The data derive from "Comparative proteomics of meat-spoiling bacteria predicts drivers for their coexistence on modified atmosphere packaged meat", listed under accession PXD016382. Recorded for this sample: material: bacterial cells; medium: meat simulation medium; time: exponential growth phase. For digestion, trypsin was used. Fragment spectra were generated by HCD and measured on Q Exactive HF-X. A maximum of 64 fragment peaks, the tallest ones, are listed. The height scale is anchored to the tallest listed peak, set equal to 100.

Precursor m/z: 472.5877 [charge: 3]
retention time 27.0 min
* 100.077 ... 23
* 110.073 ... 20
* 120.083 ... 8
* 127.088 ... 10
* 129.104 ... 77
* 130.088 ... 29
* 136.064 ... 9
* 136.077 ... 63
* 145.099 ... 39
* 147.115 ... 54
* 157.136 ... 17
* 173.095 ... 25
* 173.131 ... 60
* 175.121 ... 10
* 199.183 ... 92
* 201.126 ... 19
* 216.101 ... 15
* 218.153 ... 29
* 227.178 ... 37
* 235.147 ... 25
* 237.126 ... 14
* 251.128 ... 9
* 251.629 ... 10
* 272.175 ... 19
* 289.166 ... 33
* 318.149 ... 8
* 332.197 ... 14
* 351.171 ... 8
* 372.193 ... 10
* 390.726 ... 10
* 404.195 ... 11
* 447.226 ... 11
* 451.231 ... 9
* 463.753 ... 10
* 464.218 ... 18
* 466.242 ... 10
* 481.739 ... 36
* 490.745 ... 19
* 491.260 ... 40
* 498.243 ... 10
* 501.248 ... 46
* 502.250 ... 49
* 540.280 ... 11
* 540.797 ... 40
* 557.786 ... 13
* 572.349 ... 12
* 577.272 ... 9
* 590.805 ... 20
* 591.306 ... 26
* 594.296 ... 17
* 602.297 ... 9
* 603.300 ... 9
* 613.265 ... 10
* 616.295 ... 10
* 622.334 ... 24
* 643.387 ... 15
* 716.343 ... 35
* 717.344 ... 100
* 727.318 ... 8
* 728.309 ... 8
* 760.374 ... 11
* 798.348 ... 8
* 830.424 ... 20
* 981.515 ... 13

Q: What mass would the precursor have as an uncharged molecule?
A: 1414.741 Da, from (m/z − 1.00728) × 3.

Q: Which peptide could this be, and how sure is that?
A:
  ATYVSNHATGPVAK [high]

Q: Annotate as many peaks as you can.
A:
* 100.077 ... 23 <?>
* 110.073 ... 20 <imm H>
* 120.083 ... 8 <?>
* 127.088 ... 10 <?>
* 129.104 ... 77 <y_1-H2O>
* 130.088 ... 29 <y_1-NH3>
* 136.064 ... 9 <?>
* 136.077 ... 63 <imm Y>
* 145.099 ... 39 <a_2>
* 147.115 ... 54 <y_1>
* 157.136 ... 17 <?>
* 173.095 ... 25 <b_2>
* 173.131 ... 60 <?>
* 175.121 ... 10 <?>
* 199.183 ... 92 <?>
* 201.126 ... 19 <y_2-NH3>
* 216.101 ... 15 <?>
* 218.153 ... 29 <y_2>
* 227.178 ... 37 <?>
* 235.147 ... 25 <?>
* 237.126 ... 14 <?>
* 251.128 ... 9 <?>
* 251.629 ... 10 <?>
* 272.175 ... 19 <?>
* 289.166 ... 33 <?>
* 318.149 ... 8 <b_3-H2O>
* 332.197 ... 14 <?>
* 351.171 ... 8 <?>
* 372.193 ... 10 <?>
* 390.726 ... 10 <y_8++>
* 404.195 ... 11 <?>
* 447.226 ... 11 <?>
* 451.231 ... 9 <?>
* 463.753 ... 10 <?>
* 464.218 ... 18 <internal YVSN>
* 466.242 ... 10 <?>
* 481.739 ... 36 <?>
* 490.745 ... 19 <?>
* 491.260 ... 40 <y_10++>
* 498.243 ... 10 <?>
* 501.248 ... 46 <?>
* 502.250 ... 49 <?>
* 540.280 ... 11 <?>
* 540.797 ... 40 <y_11++>
* 557.786 ... 13 <?>
* 572.349 ... 12 <y_6>
* 577.272 ... 9 <?>
* 590.805 ... 20 <b_12-H2O++>
* 591.306 ... 26 <b_12-H2O++ isotope>
* 594.296 ... 17 <?>
* 602.297 ... 9 <?>
* 603.300 ... 9 <?>
* 613.265 ... 10 <?>
* 616.295 ... 10 <?>
* 622.334 ... 24 <y_12++>
* 643.387 ... 15 <y_7>
* 716.343 ... 35 <?>
* 717.344 ... 100 <?>
* 727.318 ... 8 <?>
* 728.309 ... 8 <?>
* 760.374 ... 11 <?>
* 798.348 ... 8 <?>
* 830.424 ... 20 <?>
* 981.515 ... 13 <y_10>
Looks chimeric with: IITNPDGGR [z=2] - 175.121 = y_1, 227.178 = b_2, 289.166 = y_3, 404.195 = y_4, 501.248 = y_5, 716.343 = y_7